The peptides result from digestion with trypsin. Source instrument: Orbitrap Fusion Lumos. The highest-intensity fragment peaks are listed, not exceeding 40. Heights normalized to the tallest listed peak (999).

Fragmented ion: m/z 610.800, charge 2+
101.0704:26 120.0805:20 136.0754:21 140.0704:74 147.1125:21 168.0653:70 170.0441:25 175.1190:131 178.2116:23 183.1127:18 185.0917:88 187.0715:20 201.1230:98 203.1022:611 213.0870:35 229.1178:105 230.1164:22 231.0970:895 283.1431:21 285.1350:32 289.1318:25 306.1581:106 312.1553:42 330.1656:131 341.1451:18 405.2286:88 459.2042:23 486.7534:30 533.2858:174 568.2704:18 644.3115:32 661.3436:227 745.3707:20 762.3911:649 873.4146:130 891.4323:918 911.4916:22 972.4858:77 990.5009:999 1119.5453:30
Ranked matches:
* TEVETQQVMR - firm, 99%
Modifications: none
Molecular formula: C49H85N15O19S
Bond coverage: 9 of 9
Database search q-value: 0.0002
Neutral mass: 1219.585 Da
Order taken from the database: none
Annotation:
| m/z | ion |
|---|---|
| 101.0704 | Q immonium |
| 175.1190 | y1 |
| 201.1230 | EV-CO internal |
| 203.1022 | a2 |
| 213.0870 | b2-H2O |
| 229.1178 | EV internal |
| 231.0970 | b2 |
| 289.1318 | y2-NH3 |
| 306.1581 | y2 |
| 312.1553 | b3-H2O |
| 330.1656 | b3 |
| 405.2286 | y3 |
| 459.2042 | b4 |
| 486.7534 | y8-H2O²⁺ |
| 533.2858 | y4 |
| 644.3115 | y5-NH3 |
| 661.3436 | y5 |
| 745.3707 | y6-NH3 |
| 762.3911 | y6 |
| 873.4146 | y7-H2O |
| 891.4323 | y7 |
| 972.4858 | y8-H2O |
| 990.5009 | y8 |
| 1119.5453 | y9 |